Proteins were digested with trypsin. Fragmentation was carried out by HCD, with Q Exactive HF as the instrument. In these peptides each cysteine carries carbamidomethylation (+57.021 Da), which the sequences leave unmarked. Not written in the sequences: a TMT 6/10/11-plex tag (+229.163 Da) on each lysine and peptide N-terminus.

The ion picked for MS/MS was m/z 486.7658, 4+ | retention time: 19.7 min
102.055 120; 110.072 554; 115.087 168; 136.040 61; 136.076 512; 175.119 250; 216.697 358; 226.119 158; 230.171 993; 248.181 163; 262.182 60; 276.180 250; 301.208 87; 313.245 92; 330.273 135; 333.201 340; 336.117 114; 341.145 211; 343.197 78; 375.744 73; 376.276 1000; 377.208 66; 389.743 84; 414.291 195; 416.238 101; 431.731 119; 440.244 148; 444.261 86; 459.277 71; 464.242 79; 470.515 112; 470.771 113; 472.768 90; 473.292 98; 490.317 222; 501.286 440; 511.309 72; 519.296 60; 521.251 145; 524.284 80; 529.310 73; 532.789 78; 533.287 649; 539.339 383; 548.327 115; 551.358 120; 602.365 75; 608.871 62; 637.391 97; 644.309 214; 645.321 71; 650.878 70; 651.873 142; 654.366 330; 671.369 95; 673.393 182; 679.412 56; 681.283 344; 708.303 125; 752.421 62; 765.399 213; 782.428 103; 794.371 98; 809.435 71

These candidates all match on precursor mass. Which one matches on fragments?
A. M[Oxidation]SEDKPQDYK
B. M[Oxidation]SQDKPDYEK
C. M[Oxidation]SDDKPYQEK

Best fit: A

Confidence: very high
Interpreted peaks:
ion	m/z
imm. E	102.055
imm. Y	136.076
tag ion	230.171
internal PQD	341.145
y1	376.276
b1	377.208
y5-NH3 2+	431.731
y5 2+	440.244
b2	464.242
b5-H2O 2+	524.284
b5 2+	533.287
y2	539.339
b4-CH4SO	644.309
y3	654.366
b4	708.303
y4-NH3	765.399
y4	782.428